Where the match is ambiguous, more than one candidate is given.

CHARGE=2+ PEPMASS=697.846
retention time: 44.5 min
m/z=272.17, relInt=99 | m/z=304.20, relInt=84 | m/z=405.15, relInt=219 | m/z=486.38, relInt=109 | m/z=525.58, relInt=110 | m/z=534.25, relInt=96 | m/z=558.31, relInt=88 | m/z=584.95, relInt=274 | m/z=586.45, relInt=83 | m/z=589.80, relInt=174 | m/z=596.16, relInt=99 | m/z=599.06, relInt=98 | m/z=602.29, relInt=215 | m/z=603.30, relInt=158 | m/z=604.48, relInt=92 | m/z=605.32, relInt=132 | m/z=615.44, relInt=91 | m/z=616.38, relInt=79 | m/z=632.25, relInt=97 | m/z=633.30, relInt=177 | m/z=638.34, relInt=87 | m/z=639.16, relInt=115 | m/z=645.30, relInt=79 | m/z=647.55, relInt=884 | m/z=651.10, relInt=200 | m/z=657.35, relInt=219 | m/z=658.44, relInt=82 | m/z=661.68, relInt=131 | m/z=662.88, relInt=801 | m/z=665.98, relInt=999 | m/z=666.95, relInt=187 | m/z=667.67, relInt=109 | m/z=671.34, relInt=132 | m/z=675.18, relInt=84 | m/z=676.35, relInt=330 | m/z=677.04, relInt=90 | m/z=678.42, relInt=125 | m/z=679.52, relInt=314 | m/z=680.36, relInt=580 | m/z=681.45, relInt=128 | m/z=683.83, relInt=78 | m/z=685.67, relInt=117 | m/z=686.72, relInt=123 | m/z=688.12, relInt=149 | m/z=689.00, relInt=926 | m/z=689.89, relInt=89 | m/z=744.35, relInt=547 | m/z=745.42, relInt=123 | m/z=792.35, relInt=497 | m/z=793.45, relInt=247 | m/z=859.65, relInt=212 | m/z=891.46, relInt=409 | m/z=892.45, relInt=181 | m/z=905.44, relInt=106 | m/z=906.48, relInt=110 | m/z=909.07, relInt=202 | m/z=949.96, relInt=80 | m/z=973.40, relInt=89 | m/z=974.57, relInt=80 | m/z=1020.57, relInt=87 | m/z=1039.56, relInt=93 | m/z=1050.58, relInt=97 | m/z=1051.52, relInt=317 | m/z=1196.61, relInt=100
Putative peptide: TPGTM(ox)FPLESNGK (99%)
Chemical formula: C60H95N15O21S
Stretches of unproven order: T1-P2, G3-M5, P7-L8, S10-K13
Labelled peaks: 405.15 -> y4; 534.25 -> y5; 744.35 -> y7; 891.46 -> y8; 1196.61 -> y11; 651.10 -> b6; 633.30 -> b6-H2O; 647.55 -> y12²⁺ or y6; 689.00 -> precursor-H2O²⁺; 745.42 -> y7 iso1; 892.45 -> y8 iso1

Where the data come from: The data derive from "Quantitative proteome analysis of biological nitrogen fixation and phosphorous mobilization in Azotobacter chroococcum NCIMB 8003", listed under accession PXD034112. Protease for the digest: trypsin. These are CID spectra acquired on Orbitrap Fusion. Fragment m/z values are accurate only to about 0.5.